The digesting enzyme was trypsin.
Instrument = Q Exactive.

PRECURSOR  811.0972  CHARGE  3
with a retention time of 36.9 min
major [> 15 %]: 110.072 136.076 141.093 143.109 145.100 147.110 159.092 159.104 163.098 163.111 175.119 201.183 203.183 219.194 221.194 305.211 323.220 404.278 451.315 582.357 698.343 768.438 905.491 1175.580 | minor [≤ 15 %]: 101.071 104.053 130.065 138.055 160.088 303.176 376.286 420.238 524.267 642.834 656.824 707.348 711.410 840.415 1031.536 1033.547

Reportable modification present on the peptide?
Modified: yes (an iTRAQ 8-plex tag on the N-terminus and an iTRAQ 8-plex tag on K15).

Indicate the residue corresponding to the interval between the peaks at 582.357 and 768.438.
Delta = 186.081; match: tryptophan (W) (residue mass 186.079).

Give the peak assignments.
[(451.315, "y1 +K(itraq8)"), (582.357, "y2 +M"), (768.438, "y3 +W"), (905.491, "y4 +H"), (404.278, "b1 +(itraq8)-V"), (1175.580, "b8"), (656.824, "b9²⁺ +H"), (707.348, "b10²⁺ +T"), (698.343, "b10-H2O²⁺"), (376.286, "a1"), (104.053, "M immonium"), (110.072, "H immonium"), (136.076, "Y immonium"), (159.092, "W immonium"), (305.211, "tag ion")]

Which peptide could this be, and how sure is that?
(itraq8)-VSGYTFTDHTIHWMK(itraq8)
Probability correct: 99%